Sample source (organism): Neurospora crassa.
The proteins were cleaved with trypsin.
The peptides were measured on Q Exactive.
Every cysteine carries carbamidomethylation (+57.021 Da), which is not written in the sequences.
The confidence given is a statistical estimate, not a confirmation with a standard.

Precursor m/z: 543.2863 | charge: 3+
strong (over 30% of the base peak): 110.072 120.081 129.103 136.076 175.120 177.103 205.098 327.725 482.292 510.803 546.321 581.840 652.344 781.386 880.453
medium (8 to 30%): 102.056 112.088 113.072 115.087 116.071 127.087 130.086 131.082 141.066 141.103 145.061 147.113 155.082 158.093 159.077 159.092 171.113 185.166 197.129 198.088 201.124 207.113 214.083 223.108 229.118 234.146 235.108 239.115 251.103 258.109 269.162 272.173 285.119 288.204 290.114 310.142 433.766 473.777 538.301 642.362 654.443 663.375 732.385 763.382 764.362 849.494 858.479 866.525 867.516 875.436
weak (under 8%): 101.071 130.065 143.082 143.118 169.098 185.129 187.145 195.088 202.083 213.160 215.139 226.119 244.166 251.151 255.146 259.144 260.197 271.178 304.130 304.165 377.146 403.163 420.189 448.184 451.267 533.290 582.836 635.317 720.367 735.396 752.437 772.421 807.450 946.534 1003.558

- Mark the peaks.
  175.12 (y(1) +R), 272.17 (y(2) +P), 654.44 (y(5) +ILR), 327.73 (y(5)++), 866.53 (y(7) +PD), 433.77 (y(7)++), 482.29 (y(8)++ +P), 510.80 (y(9)++ +G), 546.32 (y(10)++ +A), 581.84 (y(11)++ +A), 663.38 (y(12)++ +Y), 735.40 (y(14)++ +GS), 159.08 (b(2) +AS), 158.09 (y(1)-NH3), 255.15 (y(2)-NH3), 752.44 (y(6)-NH3), 849.49 (y(7)-NH3), 473.78 (y(8)-NH3++), 141.07 (b(2)-H2O), 198.09 (b(3)-H2O), 285.12 (b(4)-H2O), 448.18 (b(5)-H2O), 131.08 (a(2)), 226.12 (internal-AGP), 310.14 (internal-PPD), 112.09 (immonium R-NH3), 136.08 (immonium Y)

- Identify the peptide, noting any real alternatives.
  ASGSYAAGPPDILRPR (very likely, 90%)

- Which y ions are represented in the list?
  y1, y2, y5, y7, y8, y9, y10, y11, y12 and y14.